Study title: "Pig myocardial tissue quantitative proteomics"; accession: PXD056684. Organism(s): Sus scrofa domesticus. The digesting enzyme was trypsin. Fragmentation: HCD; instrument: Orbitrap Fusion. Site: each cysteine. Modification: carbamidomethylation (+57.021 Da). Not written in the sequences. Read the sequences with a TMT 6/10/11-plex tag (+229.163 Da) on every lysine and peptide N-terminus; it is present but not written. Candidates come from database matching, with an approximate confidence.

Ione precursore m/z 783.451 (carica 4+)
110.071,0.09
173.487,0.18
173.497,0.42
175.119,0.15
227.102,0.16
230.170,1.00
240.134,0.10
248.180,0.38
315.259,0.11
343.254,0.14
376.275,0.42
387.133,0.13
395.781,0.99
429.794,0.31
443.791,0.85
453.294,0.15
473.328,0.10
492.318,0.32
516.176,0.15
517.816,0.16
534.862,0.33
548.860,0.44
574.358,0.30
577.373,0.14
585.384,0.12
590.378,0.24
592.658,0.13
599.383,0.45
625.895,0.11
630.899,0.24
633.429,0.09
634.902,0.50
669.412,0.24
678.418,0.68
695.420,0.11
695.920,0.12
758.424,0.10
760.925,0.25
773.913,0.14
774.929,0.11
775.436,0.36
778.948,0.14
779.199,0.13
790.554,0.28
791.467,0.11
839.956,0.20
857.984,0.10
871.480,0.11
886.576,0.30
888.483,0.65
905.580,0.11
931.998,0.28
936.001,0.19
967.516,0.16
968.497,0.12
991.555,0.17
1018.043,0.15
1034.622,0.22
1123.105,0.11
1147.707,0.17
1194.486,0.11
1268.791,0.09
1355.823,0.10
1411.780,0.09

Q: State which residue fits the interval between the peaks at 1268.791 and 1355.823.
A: The gap is 87.032, which matches serine (S), residue mass 87.032.

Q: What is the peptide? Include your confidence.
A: LKGEPLTASPECEIIEDGKK
Confidence: near certain, 99%

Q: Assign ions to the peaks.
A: 227.102 internal-EP; 230.170 cleaved tag; 315.259 a1; 343.254 b1; 376.275 y1; 387.133 internal-PEC; 395.781 y3 2+; 443.791 b4 2+; 453.294 y4 2+; 492.318 b5 2+; 516.176 internal-PECE; 517.816 y5 2+; 548.860 b6 2+; 574.358 y6 2+; 590.378 b7-H2O 2+; 592.658 y11 3+; 599.383 b7 2+; 625.895 b8-H2O 2+; 630.899 y7 2+; 634.902 b8 2+; 669.412 b9-H2O 2+; 678.418 b9 2+; 695.420 y8 2+; 695.920 y8 2+ 13C; 775.436 y9 2+; 778.948 precursor-H2O 4+; 779.199 precursor-NH3 4+; 790.554 y3; 791.467 b11 2+; 839.956 y10 2+; 871.480 b12 2+; 886.576 b4; 888.483 y11 2+; 905.580 y4; 931.998 y12 2+; 936.001 b13 2+; 967.516 y13 2+; 1018.043 y14 2+; 1034.622 y5; 1123.105 y16 2+; 1147.707 y6; 1268.791 b8; 1355.823 b9

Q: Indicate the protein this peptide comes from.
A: Titin (A0A480SN35), residues 6560 to 6579; number of other genes with the same peptide: 18.

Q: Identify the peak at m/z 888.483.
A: m/z 888.483 is y11 2+: the last 11 residues (PECEIIEDGKK), charge 2+.

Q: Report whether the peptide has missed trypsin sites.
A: 2, on the C-terminal side of K2 and K19.